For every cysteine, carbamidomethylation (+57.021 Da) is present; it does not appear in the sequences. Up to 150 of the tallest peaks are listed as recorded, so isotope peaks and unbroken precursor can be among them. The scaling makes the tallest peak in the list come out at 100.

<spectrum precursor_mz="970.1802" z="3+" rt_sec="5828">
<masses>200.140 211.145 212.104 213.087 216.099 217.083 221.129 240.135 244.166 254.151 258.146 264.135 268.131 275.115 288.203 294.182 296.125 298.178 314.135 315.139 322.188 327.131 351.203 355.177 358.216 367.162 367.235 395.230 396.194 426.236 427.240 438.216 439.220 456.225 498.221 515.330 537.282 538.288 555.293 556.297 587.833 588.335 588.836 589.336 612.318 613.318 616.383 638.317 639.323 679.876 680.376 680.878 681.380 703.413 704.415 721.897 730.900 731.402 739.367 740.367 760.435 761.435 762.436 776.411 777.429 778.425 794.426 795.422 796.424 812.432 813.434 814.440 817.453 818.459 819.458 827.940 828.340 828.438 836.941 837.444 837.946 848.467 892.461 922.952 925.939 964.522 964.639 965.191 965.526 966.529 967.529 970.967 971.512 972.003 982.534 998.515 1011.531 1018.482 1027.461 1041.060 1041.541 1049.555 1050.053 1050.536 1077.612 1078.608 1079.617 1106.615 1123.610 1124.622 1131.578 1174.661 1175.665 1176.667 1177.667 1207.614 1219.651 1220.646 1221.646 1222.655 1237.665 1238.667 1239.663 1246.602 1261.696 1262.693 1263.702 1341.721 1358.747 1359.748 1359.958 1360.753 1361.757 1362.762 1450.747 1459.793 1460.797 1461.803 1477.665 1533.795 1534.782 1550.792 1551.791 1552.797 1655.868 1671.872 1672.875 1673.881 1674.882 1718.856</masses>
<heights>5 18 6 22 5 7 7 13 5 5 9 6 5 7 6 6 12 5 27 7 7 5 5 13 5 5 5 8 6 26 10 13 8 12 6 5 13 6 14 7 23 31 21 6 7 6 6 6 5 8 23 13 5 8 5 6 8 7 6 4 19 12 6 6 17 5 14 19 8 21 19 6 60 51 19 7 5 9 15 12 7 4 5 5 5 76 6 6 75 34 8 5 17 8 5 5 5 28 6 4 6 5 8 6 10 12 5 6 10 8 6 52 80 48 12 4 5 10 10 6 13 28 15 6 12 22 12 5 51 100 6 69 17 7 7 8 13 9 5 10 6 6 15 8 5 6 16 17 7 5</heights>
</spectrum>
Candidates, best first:
- EKPAWTVPTLNPDTPSPIFGGSTGGLLR, 99%
Formula: C132H206N34O40
Calculated mass: 2907.5131 Da
Mass error: +2.0 ppm
Bond coverage: 18 of 27
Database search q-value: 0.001
Taxon: Chlamydomonas reinhardtii
Order not fixed by the main ion series: E1-K2, P3-A4, T6-V7, P8-L10, P12-D13, G24-L26, L27-R28
Peak labels: 964.522 -> y_10, 965.526 -> y_10 M+1, 817.453 -> y_9, 1174.661 -> y_12, 818.459 -> y_9 M+1, 1358.747 -> y_14, 966.529 -> y_10 M+2, 588.335 -> y_12++ M+1, 314.135 -> int. PDT, 426.236 -> b_4, 587.833 -> y_12++, 588.836 -> y_12++ M+2, 812.432 -> b_7, 813.434 -> b_7 M+1, 819.458 -> y_9 M+2, 760.435 -> y_8, 794.426 -> b_7-H2O, 555.293 -> int. PAWTV, 355.177 -> int. PAW, 1237.665 -> b_11, 240.135 -> b_2-H2O, 1460.797 -> y_15 M+1, 1261.696 -> y_13, 456.225 -> int. PAWT, 296.125 -> int. PDT-H2O, 761.435 -> y_8 M+1, 1078.608 -> y_11 M+1, 1077.612 -> y_11, 1123.610 -> b_10, 1221.646 -> b_11-NH3 M+1, 1220.646 -> b_11-NH3, 427.240 -> b_4 M+1, 258.146 -> b_2, 1461.803 -> y_15 M+2, 703.413 -> y_7, 1459.793 -> y_15, 1124.622 -> b_10 M+1, 395.230 -> int. PSPI, 679.876 -> y_14++, 967.529 -> y_10 M+3, 315.139 -> int. PDT M+1, 556.297 -> int. PAWTV M+1, 612.318 -> b_5, 1222.655 -> b_11-NH3 M+2, 1671.872 -> y_17, 1550.792 -> b_14, 288.203 -> y_2, 638.317 -> int. PTLNPD, 616.383 -> y_6, 762.436 -> y_8 M+2, 498.221 -> int. PDTPS, 814.440 -> b_7 M+2, 589.336 -> y_12++ M+3, 613.318 -> b_5 M+1, 1341.721 -> y_14-NH3, 358.216 -> int. PIF, 1079.617 -> y_11 M+2, 704.415 -> y_7 M+1, 639.323 -> int. PTLNPD M+1, 892.461 -> b_8-NH3, 327.131 -> int. NPD, 515.330 -> y_5, 1219.651 -> b_11-H2O, 216.099 -> int. TGG, 298.178 -> int. TVP

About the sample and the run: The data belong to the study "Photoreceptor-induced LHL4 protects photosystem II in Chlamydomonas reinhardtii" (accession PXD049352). This sample is of Chlamydomonas reinhardtii origin. The study examines how the LHC-like protein LHL4, induced by UV-B and blue light photoreceptor signalling in Chlamydomonas reinhardtii, protects photosystem II under light stress. Crosslinking mass spectrometry was applied to LHL4-containing blue native gel bands from thylakoids to map its interaction with monomeric photosystem II core complexes. The enzyme used for digestion was trypsin. These spectra were measured on Orbitrap Exploris 480.